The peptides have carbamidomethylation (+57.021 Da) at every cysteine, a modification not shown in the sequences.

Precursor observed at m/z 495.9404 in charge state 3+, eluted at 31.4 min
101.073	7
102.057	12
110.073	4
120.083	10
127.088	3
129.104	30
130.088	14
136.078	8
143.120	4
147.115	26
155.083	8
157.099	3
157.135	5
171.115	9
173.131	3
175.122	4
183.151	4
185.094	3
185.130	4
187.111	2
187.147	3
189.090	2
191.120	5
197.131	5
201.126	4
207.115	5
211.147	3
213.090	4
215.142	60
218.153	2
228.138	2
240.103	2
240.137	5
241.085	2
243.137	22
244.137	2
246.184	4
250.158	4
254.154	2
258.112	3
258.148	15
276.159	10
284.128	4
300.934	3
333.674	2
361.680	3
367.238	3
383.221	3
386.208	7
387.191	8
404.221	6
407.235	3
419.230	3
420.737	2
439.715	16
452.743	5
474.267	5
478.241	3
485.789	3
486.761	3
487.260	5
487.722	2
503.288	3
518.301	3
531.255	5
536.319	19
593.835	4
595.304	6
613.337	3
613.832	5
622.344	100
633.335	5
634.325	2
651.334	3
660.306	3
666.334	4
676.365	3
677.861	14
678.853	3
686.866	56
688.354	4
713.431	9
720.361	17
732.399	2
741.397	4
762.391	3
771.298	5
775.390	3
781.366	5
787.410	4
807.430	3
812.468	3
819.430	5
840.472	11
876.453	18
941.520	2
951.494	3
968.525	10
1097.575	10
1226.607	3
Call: LEGDTTRPLVQEK 0.99
PTMs: none; Elemental formula: C63H108N18O23; Calculated mass: 1484.7835 Da; Precursor error: +10.7 ppm; Bonds covered: 10 of 12; Protein: Shikimate kinase (aroK, A0AAW9JY74); Measured neutral mass: 1484.799 Da; Stretches of unproven order: T6-R7, P8-L9
Peak labels: 147.115 y1 | 276.159 y2 | 404.221 y3 | 503.288 y4 | 713.431 y6 | 485.789 y8++ | 536.319 y9++ | 593.835 y10++ | 622.344 y11++ | 686.866 y12++ | 243.137 b2 | 129.104 y1-H2O | 130.088 y1-NH3 | 258.148 y2-H2O | 386.208 y3-H2O | 613.337 y11-H2O++ | 613.832 y11-NH3++ | 677.861 y12-H2O++ | 215.142 a2 | 183.151 internal PL-CO | 211.147 internal PL | 228.138 internal VQ | 240.103 internal QE-H2O | 258.112 internal QE | 101.073 immonium Q | 102.057 immonium E
Apparently also in the isolation window: IGVSDVNGTK, charge 2, m/z 495.27; its peaks: 171.115 b2 | 419.230 y4 | 518.301 y5 | 720.361 y7 | 819.430 y8 | 876.453 y9

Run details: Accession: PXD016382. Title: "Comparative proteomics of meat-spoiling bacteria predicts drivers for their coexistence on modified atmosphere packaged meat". The sample: material: bacterial cells; medium: meat simulation medium; time: exponential growth phase. Enzyme used for proteolysis: trypsin. Fragmentation: HCD; instrument: Q Exactive HF-X.